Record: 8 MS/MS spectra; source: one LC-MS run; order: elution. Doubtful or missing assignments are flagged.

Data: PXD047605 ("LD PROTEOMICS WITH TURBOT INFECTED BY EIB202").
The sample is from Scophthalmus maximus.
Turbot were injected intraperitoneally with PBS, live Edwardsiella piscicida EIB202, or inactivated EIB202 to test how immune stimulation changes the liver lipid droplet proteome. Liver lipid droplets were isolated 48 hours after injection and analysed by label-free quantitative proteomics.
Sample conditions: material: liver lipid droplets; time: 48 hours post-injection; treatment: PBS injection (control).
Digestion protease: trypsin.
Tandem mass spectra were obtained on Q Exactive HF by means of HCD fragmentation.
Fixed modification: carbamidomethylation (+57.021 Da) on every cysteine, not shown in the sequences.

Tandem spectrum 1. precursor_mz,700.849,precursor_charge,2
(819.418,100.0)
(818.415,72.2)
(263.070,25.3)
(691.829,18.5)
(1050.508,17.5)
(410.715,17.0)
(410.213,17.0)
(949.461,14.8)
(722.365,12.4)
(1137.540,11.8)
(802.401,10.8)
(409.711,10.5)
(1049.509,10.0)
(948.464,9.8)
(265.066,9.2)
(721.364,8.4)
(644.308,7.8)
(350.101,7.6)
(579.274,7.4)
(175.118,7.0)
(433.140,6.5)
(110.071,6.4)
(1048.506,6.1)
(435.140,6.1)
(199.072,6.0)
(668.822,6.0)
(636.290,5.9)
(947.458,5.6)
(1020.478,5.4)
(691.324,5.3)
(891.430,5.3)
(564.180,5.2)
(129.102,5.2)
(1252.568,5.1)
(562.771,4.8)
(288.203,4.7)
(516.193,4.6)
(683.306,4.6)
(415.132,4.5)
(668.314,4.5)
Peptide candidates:
1. IYANHDAAEQLR [0.90]
Formula: C60H93N19O20
Share of listed intensity explained: 8%
Fragment ions: 110.071 -> imm(H); 175.118 -> y1+; 288.203 -> y2+; 562.771 -> y10++; 644.308 -> y11++; 802.401 -> y7+
Likely co-fragmented peptide: M(ox)DSTEPPYSQAR/2 at m/z 699.30, with 263.070 -> b2+; 350.101 -> b3+; 721.364 -> y6+; 818.415 -> y7+; 947.458 -> y8+; 1048.506 -> y9+

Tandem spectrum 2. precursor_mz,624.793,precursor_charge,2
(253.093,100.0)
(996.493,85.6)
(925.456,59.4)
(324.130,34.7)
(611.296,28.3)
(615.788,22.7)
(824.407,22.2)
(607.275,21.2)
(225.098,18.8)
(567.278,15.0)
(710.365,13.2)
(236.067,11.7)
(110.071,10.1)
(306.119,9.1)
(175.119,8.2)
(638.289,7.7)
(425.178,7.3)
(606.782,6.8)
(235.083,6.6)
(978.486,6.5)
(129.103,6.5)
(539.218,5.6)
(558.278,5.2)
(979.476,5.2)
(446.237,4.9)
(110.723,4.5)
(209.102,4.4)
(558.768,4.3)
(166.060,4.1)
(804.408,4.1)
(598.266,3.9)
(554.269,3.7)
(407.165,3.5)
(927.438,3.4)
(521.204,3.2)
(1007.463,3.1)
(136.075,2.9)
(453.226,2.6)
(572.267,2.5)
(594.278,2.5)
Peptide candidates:
1. DHATNVGTMFR [0.99]
Formula: C52H81N17O17S
Share of listed intensity explained: 85%
Fragment ions: 110.071 -> imm(H); 175.119 -> y1+; 209.102 -> int. HA; 225.098 -> a2+; 235.083 -> b2-H2O+; 253.093 -> b2+; 306.119 -> b3-H2O+; 324.130 -> b3+; 407.165 -> b4-H2O+; 425.178 -> b4+; 453.226 -> y3+; 521.204 -> b5-H2O+; 539.218 -> b5+; 554.269 -> y4+; 558.278 -> y10-H2O++; 558.768 -> y10-NH3++; 567.278 -> y10++; 611.296 -> y5+; 615.788 -> prec-H2O++; 638.289 -> b6+; 710.365 -> y6+; 824.407 -> y7+; 925.456 -> y8+; 978.486 -> y9-H2O+; 996.493 -> y9+

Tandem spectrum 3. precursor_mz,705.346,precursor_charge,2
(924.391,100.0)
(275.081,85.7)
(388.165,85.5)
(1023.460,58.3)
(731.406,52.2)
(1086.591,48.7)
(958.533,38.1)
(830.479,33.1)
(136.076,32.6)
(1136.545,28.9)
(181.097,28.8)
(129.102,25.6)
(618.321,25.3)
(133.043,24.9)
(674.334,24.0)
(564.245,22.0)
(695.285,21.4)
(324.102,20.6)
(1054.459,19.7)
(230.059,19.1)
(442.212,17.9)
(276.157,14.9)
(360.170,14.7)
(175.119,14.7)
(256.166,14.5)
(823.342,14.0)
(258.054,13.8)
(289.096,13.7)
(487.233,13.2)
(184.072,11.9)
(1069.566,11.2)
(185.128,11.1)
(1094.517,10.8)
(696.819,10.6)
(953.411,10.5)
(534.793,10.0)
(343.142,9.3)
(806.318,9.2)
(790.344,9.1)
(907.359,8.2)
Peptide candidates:
1. YCQQVLNETVR [0.99]
Formula: C59H96N18O20S
Share of listed intensity explained: 30%
Fragment ions: 133.043 -> imm(C(cam)); 136.076 -> imm(Y); 175.119 -> y1+; 324.102 -> b2+; 534.793 -> y9-H2O++; 618.321 -> y5+; 731.406 -> y6+; 830.479 -> y7+; 958.533 -> y8+; 1069.566 -> y9-NH3+; 1086.591 -> y9+

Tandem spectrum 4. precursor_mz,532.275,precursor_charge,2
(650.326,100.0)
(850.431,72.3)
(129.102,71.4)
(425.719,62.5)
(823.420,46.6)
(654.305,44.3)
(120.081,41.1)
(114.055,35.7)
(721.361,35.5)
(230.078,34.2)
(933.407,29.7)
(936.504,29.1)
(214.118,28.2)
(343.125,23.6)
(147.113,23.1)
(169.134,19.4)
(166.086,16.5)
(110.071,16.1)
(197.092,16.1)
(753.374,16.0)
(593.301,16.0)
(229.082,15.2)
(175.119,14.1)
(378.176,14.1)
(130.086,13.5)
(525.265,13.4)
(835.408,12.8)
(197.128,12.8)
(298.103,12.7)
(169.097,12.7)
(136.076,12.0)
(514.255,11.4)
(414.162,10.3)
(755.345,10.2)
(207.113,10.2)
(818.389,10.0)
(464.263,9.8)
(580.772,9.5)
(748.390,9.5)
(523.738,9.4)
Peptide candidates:
1. VNPVEGFSSK [0.99]
Formula: C47H74N12O16
Share of listed intensity explained: 40%
Protein's organism: Scophthalmus maximus
Fragment ions: 120.081 -> imm(F); 129.102 -> y1-H2O+; 130.086 -> y1-NH3+; 147.113 -> y1+; 197.092 -> b2-NH3+; 214.118 -> b2+; 425.719 -> y8++; 525.265 -> y5+; 654.305 -> y6+; 753.374 -> y7+; 850.431 -> y8+

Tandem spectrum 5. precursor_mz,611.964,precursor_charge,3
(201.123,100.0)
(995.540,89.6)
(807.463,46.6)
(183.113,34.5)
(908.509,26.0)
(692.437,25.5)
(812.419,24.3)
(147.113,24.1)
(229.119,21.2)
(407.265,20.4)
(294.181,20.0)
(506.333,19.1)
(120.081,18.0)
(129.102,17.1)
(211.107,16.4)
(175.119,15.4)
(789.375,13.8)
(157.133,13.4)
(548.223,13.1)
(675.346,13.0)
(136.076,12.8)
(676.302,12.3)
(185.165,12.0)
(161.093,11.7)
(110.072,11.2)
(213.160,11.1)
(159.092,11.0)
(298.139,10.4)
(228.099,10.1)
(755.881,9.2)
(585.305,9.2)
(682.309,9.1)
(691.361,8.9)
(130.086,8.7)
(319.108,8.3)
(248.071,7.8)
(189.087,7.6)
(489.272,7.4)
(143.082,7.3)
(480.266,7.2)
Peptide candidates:
1. IKDMELWELQEEDR [0.90]
Formula: C79H124N20O28S
Share of listed intensity explained: 9%
Fragment ions: 159.092 -> imm(W); 175.119 -> y1+; 548.223 -> y4+; 676.302 -> y5+; 789.375 -> y6+

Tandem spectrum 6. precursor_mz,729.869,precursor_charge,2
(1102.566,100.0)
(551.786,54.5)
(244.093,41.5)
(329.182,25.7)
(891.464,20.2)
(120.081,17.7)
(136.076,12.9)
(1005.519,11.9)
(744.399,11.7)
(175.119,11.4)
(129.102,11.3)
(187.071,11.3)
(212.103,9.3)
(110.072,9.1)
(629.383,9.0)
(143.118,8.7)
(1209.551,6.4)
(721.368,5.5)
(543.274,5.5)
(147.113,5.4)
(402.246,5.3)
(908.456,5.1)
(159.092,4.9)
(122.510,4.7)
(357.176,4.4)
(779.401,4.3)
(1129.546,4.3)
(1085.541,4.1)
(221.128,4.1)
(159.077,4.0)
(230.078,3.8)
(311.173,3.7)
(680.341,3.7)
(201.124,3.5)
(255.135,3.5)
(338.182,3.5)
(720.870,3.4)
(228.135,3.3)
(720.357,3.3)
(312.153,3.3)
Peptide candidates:
1. GEGLPNFDNINIR [0.99]
Formula: C63H99N19O21
Share of listed intensity explained: 76%
Fragment ions: 120.081 -> imm(F); 159.077 -> a2+; 175.119 -> y1+; 187.071 -> b2+; 212.103 -> int. PN; 228.135 -> int. NI; 230.078 -> int. DN; 244.093 -> b3+; 329.182 -> a4+; 357.176 -> b4+; 402.246 -> y3+; 543.274 -> y9-NH3++; 551.786 -> y9++; 720.870 -> prec-H2O++; 721.368 -> prec-NH3++; 744.399 -> y6+; 891.464 -> y7+; 1005.519 -> y8+; 1085.541 -> y9-NH3+; 1102.566 -> y9+

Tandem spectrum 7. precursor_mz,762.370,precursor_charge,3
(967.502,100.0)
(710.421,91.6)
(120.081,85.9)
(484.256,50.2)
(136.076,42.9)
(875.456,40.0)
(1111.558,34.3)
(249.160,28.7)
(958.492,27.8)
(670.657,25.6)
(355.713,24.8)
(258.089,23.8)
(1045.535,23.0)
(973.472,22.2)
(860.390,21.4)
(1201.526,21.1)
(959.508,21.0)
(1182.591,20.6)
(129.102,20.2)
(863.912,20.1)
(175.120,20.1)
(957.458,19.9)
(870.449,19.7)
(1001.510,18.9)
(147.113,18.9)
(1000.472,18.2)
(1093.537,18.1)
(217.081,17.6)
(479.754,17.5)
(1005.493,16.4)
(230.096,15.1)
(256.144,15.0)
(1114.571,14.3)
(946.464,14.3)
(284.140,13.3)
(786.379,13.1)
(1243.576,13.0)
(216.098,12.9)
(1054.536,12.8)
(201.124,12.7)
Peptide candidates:
1. QVM(ox)DQITGGFFSPNNPELFK [0.60]
Fragment ions: 120.081 -> imm(F); 129.102 -> y1-H2O+; 147.113 -> y1+; 479.754 -> y8++; 958.492 -> y8+; 1045.535 -> y9+

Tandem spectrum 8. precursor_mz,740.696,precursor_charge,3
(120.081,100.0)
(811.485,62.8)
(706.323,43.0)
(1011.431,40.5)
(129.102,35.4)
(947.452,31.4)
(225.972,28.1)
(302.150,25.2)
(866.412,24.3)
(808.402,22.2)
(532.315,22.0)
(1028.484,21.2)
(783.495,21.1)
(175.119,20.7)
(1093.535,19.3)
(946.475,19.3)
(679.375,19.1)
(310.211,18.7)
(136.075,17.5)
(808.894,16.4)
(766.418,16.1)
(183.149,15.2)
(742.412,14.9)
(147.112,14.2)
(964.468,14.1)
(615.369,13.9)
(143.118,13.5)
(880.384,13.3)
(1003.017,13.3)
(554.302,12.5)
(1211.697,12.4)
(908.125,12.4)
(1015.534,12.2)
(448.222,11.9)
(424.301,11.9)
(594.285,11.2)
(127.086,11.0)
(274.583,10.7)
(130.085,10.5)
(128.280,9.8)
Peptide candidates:
1. KMPIVFDDFVDM(ox)SFGTGAVK [0.90]
Formula: C101H154N22O30S2
Share of listed intensity explained: 38%
Fragment ions: 120.081 -> imm(F); 129.102 -> y1-H2O+; 130.085 -> y1-NH3+; 147.112 -> y1+; 448.222 -> y9-H2O++; 532.315 -> y6+; 679.375 -> y7+; 766.418 -> y8+; 946.475 -> b8+; 1011.431 -> y10-NH3+; 1028.484 -> y10+; 1093.535 -> b9+